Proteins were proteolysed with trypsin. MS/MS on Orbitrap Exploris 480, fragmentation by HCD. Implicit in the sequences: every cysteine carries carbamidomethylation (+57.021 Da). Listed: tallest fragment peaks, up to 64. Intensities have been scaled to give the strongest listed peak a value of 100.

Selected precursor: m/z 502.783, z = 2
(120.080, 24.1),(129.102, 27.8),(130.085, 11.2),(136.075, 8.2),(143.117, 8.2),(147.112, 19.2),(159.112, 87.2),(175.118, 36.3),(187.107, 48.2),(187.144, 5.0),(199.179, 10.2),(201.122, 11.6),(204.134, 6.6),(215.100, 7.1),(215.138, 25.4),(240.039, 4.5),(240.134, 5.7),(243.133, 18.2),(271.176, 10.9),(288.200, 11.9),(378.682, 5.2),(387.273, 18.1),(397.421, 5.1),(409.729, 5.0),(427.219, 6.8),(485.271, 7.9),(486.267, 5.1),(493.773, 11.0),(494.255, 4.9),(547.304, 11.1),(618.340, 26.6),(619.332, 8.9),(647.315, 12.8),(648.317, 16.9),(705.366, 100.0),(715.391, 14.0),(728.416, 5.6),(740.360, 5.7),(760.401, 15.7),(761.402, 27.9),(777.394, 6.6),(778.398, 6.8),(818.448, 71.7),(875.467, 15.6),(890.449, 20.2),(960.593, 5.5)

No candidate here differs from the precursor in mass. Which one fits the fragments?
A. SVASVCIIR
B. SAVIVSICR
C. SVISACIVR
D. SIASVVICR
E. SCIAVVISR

Candidate C, SVISACIVR.

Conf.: very strong
Explained peaks: 705.366 -> y6, 159.112 -> a2, 818.448 -> y7, 187.107 -> b2, 175.118 -> y1, 618.340 -> y5, 387.273 -> y3, 201.122 -> int. IS, 547.304 -> y4, 493.773 -> parent-H2O^2+, 409.729 -> y7^2+